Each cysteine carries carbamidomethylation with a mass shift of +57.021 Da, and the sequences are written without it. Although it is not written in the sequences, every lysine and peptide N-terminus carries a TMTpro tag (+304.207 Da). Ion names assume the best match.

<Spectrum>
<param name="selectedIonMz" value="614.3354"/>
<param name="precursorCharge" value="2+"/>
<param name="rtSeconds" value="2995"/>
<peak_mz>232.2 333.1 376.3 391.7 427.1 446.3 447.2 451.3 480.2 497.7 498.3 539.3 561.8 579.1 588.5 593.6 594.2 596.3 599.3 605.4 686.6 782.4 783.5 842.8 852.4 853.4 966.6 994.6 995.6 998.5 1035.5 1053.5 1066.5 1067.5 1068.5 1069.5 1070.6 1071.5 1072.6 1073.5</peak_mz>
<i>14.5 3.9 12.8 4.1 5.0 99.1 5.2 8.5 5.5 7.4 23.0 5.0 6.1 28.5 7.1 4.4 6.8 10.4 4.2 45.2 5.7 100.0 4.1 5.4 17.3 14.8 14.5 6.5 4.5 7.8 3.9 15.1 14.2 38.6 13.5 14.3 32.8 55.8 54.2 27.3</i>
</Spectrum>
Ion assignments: b1 at 376.3; y4 at 446.3; y4 iso1 at 447.2; b2 at 539.3; precursor-H2O++ at 605.4; b4 at 782.4; b4 iso1 at 783.5; y7 at 852.4; b5 at 853.4; b6 at 966.6; b7-H2O at 1035.5; b7 at 1053.5
Interpretation: AYQDALSR
Match confidence: confident
Other candidates: n/a
Molecular formula: C47[13C]7H87N13[15N]2O17
Calculated mass: 1226.6580 Da
Error: -1.4 ppm
Share of listed intensity explained: 45%
Backbone bonds with an ion: 6 of 7
From protein: ABC transporter sugar-binding protein (KY5_2552, A0A291Q707)
Residues the ladder does not order: Q3-D4

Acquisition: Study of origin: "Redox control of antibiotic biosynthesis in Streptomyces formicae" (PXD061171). The biological material was derived from Streptomyces formicae. The sample: material: whole-cell biomass; medium: SFM agar; time: 5 days growth. Enzyme used for proteolysis: trypsin. Spectra from Orbitrap Eclipse, fragmentation method CID. Fragment masses are of low resolution, good to about 0.5 m/z.